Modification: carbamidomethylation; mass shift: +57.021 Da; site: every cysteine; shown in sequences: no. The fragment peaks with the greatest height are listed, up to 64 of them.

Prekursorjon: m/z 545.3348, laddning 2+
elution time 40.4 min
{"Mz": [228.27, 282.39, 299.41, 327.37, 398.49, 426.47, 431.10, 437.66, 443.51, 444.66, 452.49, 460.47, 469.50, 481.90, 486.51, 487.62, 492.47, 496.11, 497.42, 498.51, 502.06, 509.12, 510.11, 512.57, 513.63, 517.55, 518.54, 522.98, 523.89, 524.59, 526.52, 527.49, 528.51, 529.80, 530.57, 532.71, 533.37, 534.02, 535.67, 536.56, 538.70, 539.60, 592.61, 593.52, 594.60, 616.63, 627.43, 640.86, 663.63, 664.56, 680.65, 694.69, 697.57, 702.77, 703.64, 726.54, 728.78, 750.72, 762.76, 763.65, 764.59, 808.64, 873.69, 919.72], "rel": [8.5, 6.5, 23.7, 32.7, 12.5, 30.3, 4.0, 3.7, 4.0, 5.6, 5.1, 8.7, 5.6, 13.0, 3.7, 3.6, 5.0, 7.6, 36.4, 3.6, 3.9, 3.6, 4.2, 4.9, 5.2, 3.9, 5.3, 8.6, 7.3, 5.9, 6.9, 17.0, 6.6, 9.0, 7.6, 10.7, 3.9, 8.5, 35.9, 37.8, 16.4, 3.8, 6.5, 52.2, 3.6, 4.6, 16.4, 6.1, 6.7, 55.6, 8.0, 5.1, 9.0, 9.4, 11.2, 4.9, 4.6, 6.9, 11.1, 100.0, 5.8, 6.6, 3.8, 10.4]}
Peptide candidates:
1) VAGVVAPTLPR(+10.01), probability 99%
Chemical formula: C43[13C]6H86N10[15N]4O13
Calculated mass: 1088.6581 Da
Precursor mass error: -2.8 ppm
Explained intensity: 54%
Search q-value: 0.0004
Protein: ATP-dependent DNA helicase Q1 (RECQL, P46063)
Location: 529-539
Neutral mass: 1088.655 Da
Peaks accounted for: b3 228.27; y2 282.39; a4 299.41; b4 327.37; b5 426.47; y9++ 460.47; a6 469.50; b6 497.42; b6 isotope 498.51; precursor-H2O++ 536.56; y5 593.52; y6 664.56; y7 763.65; y7 isotope 764.59; b9 808.64; y9 919.72

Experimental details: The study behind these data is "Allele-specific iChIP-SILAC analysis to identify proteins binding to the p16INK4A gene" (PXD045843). Sample from Homo sapiens. The sample: strain: HCT116; material: cells; treatment: anti-FLAG immunoprecipitation (iChIP of p16INK4A locus). The protease here was trypsin. MS instrument: LTQ Orbitrap Velos | fragmentation: CID. Fragments were measured at unit resolution, so match them within 0.5 m/z.